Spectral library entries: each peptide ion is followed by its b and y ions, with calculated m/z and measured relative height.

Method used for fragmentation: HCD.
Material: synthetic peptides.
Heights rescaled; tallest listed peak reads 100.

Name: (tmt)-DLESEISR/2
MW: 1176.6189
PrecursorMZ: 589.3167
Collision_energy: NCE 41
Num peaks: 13
175.119 69 y1
262.151 13 y2
345.197 49 b1
375.235 30 y3
458.281 23 b2
504.278 4 y4
587.324 48 b3
591.310 35 y5
674.356 43 b4
720.352 11 y6
803.398 100 b5
833.436 64 y7
916.482 11 b6

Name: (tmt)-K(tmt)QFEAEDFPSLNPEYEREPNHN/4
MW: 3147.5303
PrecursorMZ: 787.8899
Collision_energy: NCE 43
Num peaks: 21
270.120 6 y2
294.218 3 b1++
358.247 4 b2++
431.781 4 b3++
481.215 3 y4
496.302 18 b4++
531.821 9 b5++
587.428 4 b1
596.342 12 b6++
653.856 100 b7++
715.487 1 b2
727.390 17 b8++
766.359 2 y6
775.916 2 b9++
819.432 3 b10++
895.402 1 y7
991.598 2 b4
1058.465 3 y8
1187.508 1 y9
1284.560 3 y10
1306.704 5 b7

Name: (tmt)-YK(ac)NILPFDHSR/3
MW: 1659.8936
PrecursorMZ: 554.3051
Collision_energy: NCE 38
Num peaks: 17
175.119 10 y1
262.151 3 y2
282.173 12 b2++
331.156 2 y5++
339.195 21 b3++
379.683 17 y6++
393.234 7 b1
395.737 9 b4++
399.210 47 y3
514.237 11 y4
563.339 22 b2
661.305 13 y5
677.382 99 b3
758.358 100 y6
790.466 40 b4
871.442 6 y7
903.550 5 b5

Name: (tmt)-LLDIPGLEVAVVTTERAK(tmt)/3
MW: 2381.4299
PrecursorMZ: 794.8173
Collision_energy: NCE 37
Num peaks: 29
302.211 9 y3++
343.254 35 b1
376.276 20 y1
417.256 4 y5++
447.313 8 y2
456.338 14 b2
517.314 2 y7++
566.848 4 y8++
571.365 100 b3
602.367 4 y9++
651.901 10 y10++
684.449 48 b4
716.422 6 y11++
772.964 4 y12++
801.475 5 y13++
838.524 15 b6
850.001 93 y14++
906.543 33 y15++
934.552 11 y6
951.608 7 b7
964.057 10 y16++
1020.599 15 y17++
1033.620 14 y7
1080.650 16 b8
1132.689 8 y8
1203.726 9 y9
1302.794 5 y10
1431.837 7 y11
1698.995 6 y14

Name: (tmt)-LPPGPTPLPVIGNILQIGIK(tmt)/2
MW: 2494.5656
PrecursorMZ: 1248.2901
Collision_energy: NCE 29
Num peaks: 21
343.254 18 b1
376.276 11 y1
440.307 2 b2
489.360 2 y2
546.381 6 y3
594.381 2 b4
659.465 3 y4
792.482 3 b6
852.553 1 y14++
900.608 2 y6
980.114 3 y17++
1002.619 2 b8
1028.640 3 y18++
1077.167 100 y19++
1184.756 2 y9
1198.740 3 b10
1368.845 2 b12
1482.888 2 b13
1493.962 5 y12
1704.099 3 y14
1959.220 1 y17

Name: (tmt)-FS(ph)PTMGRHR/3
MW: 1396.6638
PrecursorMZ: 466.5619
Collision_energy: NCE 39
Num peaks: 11
175.119 100 y1
263.154 5 y4++
312.178 18 y2
328.674 9 y5++
377.239 16 b1
379.198 3 y6++
427.724 38 y7++
525.300 2 y4
544.237 3 b2
656.341 4 y5
757.389 3 y6